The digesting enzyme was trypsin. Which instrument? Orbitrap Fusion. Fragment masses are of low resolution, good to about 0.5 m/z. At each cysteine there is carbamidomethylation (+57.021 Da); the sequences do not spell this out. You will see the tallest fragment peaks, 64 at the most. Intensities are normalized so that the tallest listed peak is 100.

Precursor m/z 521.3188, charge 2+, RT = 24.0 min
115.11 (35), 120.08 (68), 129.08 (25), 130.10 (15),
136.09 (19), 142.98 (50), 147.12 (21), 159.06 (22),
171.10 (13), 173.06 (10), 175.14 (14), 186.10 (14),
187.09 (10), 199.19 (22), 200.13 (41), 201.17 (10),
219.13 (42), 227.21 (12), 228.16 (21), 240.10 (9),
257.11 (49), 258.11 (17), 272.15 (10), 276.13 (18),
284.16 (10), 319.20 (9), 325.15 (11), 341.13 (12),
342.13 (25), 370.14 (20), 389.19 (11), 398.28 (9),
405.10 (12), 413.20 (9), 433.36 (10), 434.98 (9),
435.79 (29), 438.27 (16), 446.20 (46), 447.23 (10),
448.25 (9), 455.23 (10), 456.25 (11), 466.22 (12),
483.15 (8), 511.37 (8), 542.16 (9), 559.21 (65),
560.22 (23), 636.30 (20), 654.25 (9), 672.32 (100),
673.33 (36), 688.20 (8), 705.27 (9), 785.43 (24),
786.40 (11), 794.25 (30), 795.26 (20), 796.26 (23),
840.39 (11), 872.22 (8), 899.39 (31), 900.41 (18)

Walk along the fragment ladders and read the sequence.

Given a precursor m/z of 521.3188 and a charge of 2+, the neutral mass equals 1040.623 Da.

Beginning at water plus a proton (19.018), read the y ions from the C-terminus:
y1 147.12: +128.10 = K/Q
y2 276.13: +129.01 = E
y3 389.19: +113.06 = L/I
y4 446.20: +57.01 = G
y5 559.21: +113.01 = L/I
y6 672.32: +113.11 = L/I
y7 785.43: +113.11 = L/I
y8 899.39: +113.96 = N
Last y -> MH+ (whole peptide): 142.24 = a gap consistent with A + A

b series, read from the N-terminus, beginning at a proton (1.007):
b2 142.98: +141.97 = a gap consistent with A + A
b3 257.11: +114.13 = N
b4 370.14: +113.03 = L/I
b5 483.15: +113.01 = L/I

Sequence with mass gaps: <gap 141.97>NLLLGLE(K/Q). Leu and Ile weigh the same, so both are written L.

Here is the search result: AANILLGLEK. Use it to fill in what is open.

The gap of 141.97 is AA, calculated 142.074.
Its calculated mass is 1040.623 Da, and the precursor gives 1040.623.

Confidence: confident
Fragment ions:
a2	115.11
b2	142.98
y1	147.12
b3-NH3	240.10
b3	257.11
y2	276.13
a4	342.13
b4	370.14
y3	389.19
y4	446.20
y4 isotope	447.23
b5-NH3	466.22
b5	483.15
y5	559.21
y5 isotope	560.22
b7-NH3	636.30
y6	672.32
y6 isotope	673.33
y7	785.43
y7 isotope	786.40
y8	899.39
y8 isotope	900.41